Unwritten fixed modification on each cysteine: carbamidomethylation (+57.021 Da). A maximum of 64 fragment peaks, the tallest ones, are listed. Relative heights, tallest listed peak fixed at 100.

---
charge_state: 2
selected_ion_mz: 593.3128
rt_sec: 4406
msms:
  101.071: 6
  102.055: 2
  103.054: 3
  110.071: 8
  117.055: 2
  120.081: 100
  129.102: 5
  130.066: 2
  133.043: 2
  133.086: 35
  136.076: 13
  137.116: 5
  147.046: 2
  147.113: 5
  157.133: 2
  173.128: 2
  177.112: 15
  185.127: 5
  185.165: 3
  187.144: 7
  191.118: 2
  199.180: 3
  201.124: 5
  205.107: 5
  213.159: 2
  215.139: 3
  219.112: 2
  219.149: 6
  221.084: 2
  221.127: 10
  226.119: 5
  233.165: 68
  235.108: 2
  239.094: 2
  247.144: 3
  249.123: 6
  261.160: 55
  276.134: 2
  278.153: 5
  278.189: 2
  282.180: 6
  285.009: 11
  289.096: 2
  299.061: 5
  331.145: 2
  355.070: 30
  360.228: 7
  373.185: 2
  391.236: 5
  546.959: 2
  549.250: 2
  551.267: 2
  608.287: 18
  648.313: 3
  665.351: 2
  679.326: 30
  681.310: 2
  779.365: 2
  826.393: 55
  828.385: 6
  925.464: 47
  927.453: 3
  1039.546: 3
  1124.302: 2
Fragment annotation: 120.081 [imm. F]; 233.165 [a2]; 826.393 [y7]; 261.160 [b2]; 925.464 [y8]; 679.326 [y6]; 608.287 [y5]; 360.228 [b3]; 219.149 [internal-VF-CO]; 278.153 [y2]; 391.236 [y3]; 147.113 [y1]; 129.102 [y1-H2O]; 185.165 [internal-LV-CO]; 247.144 [internal-VF]; 331.145 [internal-GCL]; 289.096 [internal-AGC]; 191.118 [internal-FA-CO]; 276.134 [internal-FAG]; 133.043 [imm. C(cam)]; 213.159 [internal-LV]; 551.267 [y4]; 219.112 [internal-FA]
Candidate sequences: {"FLVFAGCLMK": "confident"}
Modifications: only the fixed ones
Molecular formula: C56H88N12O12S2
Monoisotopic mass: 1184.6086 Da
Mass error: +2.1 ppm
Explained intensity: 65%
Backbone bonds with an ion: 8 of 9
Taxon: Homo sapiens
Neutral mass: 1184.611 Da
Order taken from the database: F1-L2

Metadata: Sample organism: Homo sapiens. Recorded for this sample: extract: diGly (K-epsilon-GG) ubiquitin remnant enrichment; method: triplex SILAC (light/medium/heavy), basic reversed-phase fractionation, Q Exactive; silac mix: light DMSO, medium lenalidomide 1 uM, heavy lenalidomide 10 uM; fraction: 7. Ions fragmented via HCD.